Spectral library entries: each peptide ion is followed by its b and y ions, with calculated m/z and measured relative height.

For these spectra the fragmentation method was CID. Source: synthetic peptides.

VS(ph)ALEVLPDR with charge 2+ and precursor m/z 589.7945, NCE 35
387.199=10 y3
451.195=2 b4
500.283=10 y4
540.260=100 y9²⁺
580.238=12 b5
599.351=5 y5
679.306=2 b6
728.394=5 y6
792.390=2 b7

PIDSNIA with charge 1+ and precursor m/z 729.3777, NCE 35
317.182=3 y3
326.171=13 b3
413.203=7 b4
527.246=22 b5
640.330=100 b6

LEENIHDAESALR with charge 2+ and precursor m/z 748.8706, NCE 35
243.134=4 b2
288.203=1 y2
359.240=2 y3
372.177=2 b3
446.272=15 y4
449.723=10 y8²⁺
486.219=10 b4
506.265=3 y9²⁺
526.238=1 b9²⁺
563.286=13 y10²⁺
575.315=8 y5
599.304=13 b5
605.273=1 b11²⁺
627.807=39 y11²⁺
646.352=30 y6
692.329=10 y12²⁺
736.362=17 b6
761.379=44 y7
851.389=13 b7
898.438=100 y8
922.427=4 b8
1011.522=15 y9
1051.469=12 b9
1125.565=9 y10
1138.501=2 b10
1209.538=3 b11
1254.607=6 y11
1322.622=4 b12

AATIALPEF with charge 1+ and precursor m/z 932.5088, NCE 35
357.213=3 b4
392.182=29 y3
428.250=14 b5
505.266=13 y4
541.334=100 b6
576.303=10 y5
638.387=8 b7
767.430=21 b8
790.435=5 y7
861.472=2 y8

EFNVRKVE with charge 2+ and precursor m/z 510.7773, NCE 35
247.129=12 y2
277.118=6 b2
372.722=36 y6²⁺
375.224=6 y3
391.161=3 b3
437.251=100 b7²⁺
446.256=73 y7²⁺
531.325=15 y4
630.393=12 y5
646.331=6 b5
744.436=27 y6
774.426=21 b6
873.494=6 b7

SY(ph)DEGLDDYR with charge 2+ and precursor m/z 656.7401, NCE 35
331.069=39 b2
338.182=58 y2
341.164=5 y5²⁺
434.196=2 y7²⁺
446.096=45 b3
453.209=19 y3
491.709=9 y8²⁺
568.236=100 y4
575.138=51 b4
613.224=36 y9²⁺
632.160=33 b5
681.320=18 y5
738.342=92 y6
745.244=26 b6
860.271=11 b7
867.384=31 y7
975.298=26 b8
982.411=62 y8
1138.361=14 b9
1225.441=1 y9